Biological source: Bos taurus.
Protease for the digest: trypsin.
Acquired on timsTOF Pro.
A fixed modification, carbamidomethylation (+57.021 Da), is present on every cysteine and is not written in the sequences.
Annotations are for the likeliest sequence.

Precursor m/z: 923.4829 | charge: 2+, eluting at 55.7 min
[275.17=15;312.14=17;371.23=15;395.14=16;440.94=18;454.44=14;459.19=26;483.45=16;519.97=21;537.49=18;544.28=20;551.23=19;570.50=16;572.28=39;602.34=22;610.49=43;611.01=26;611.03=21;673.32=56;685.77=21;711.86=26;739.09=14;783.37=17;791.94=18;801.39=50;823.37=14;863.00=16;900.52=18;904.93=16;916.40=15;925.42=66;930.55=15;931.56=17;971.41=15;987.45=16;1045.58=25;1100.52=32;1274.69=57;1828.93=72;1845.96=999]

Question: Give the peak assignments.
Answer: 275.17 is y(2) +QK | 930.55 is y(9) | 1045.58 is y(10) +D | 1274.69 is y(12) +TQ | 459.19 is b(4) | 572.28 is b(5) +L | 673.32 is b(6) +T | 801.39 is b(7) +Q | 916.40 is b(8) +D | 987.45 is b(9) +A | 1100.52 is b(10) +L | 371.23 is y(3)-17 | 783.37 is b(7)-18 | 544.28 is a(5) | 1845.96 is prec | 931.56 is y(9) isotope

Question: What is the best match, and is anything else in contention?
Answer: TYGHLTQDALGLSTLQK, 99%

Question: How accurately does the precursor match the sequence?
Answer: Calculation gives m/z 923.4889, hence an error of -6.5 ppm.